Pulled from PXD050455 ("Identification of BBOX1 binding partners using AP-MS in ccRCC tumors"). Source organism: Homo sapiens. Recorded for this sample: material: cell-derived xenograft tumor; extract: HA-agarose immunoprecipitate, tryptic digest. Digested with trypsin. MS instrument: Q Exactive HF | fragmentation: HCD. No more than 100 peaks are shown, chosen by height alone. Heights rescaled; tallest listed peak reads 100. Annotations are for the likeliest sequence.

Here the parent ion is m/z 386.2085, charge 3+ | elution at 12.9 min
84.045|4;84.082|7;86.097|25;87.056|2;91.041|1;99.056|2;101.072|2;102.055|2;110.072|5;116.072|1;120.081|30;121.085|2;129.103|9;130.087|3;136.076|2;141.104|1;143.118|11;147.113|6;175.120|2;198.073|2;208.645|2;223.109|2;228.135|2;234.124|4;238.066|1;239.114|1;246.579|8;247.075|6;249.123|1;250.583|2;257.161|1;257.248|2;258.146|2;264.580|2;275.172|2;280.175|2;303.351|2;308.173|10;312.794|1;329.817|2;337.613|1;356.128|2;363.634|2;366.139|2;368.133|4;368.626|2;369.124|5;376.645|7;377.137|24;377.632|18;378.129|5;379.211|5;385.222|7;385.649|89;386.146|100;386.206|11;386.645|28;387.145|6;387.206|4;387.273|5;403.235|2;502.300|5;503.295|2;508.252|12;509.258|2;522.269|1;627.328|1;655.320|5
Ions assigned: 147.113 y1; 275.172 y2; 403.235 y3; 502.300 y4; 308.173 b2; 379.211 b3; 508.252 b4; 655.320 b5; 129.103 y1-H2O; 130.087 y1-NH3; 257.161 y2-H2O; 258.146 y2-NH3; 385.222 y3-H2O; 143.118 a1; 280.175 a2; 627.328 a5; 228.135 internal VQ; 84.045 Imm-E-H2O; 84.082 Imm-K-NH3; 86.097 Imm-L/I; 101.072 Imm-Q; 102.055 Imm-E; 110.072 Imm-H; 120.081 Imm-F; 121.085 Imm-F 13C; 509.258 b4 13C
Proposed peptide: [+57.0215]-IHAEFVQQK (prob. 50%) or IH[+57.0215]AEFVQQK (prob. 40%)
These differ only in where the modification sits.
Taxon: Homo sapiens | Measured neutral mass: 1155.604 Da